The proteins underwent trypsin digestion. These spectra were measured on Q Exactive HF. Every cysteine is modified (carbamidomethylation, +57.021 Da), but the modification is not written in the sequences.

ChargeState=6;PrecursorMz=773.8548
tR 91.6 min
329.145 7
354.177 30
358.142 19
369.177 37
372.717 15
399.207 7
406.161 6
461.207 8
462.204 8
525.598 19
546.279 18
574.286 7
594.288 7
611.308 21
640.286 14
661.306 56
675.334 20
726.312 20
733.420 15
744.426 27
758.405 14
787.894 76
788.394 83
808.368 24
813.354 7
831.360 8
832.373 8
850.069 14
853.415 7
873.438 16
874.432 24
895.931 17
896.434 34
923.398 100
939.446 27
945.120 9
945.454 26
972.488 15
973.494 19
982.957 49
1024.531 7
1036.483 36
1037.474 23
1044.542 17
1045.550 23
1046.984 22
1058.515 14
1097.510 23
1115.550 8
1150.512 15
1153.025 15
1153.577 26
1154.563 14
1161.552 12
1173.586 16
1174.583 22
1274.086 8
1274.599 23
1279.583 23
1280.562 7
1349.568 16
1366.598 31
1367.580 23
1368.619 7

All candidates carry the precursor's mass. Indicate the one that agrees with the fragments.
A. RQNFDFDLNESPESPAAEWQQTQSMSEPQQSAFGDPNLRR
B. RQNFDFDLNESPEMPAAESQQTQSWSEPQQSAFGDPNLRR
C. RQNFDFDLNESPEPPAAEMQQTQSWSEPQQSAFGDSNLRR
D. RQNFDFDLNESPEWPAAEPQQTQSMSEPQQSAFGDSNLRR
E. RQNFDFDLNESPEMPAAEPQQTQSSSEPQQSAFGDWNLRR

RQNFDFDLNESPEMPAAEPQQTQSSSEPQQSAFGDWNLRR, labeled E. Matched b and y ions: 12 for A, 13 for B, 16 for C, 11 for D and 24 for E.

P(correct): 0.99
Fragment assignments:
354.177,internal PQQ
358.142,internal PEM
369.177,internal PAAE
372.717,y5 2+
399.207,b3
462.204,b7 2+
525.598,y13 3+
546.279,b4
594.288,internal PAAEPQ
611.308,y10 2+
640.286,b10 2+
661.306,b5
675.334,y11 2+
744.426,y5
787.894,y13 2+
788.394,y13 2+ isotope
808.368,b6
895.931,y15 2+
896.434,y15 2+ isotope
923.398,b7
939.446,y16 2+
982.957,y17 2+
1036.483,b8
1045.550,y8-H2O
1046.984,y18 2+
1097.510,y19 2+
1150.512,b9
1153.025,y20-NH3 2+
1161.552,y20 2+
1274.086,y22 2+
1274.599,y22 2+ isotope
1279.583,b10
1349.568,b11-NH3
1366.598,b11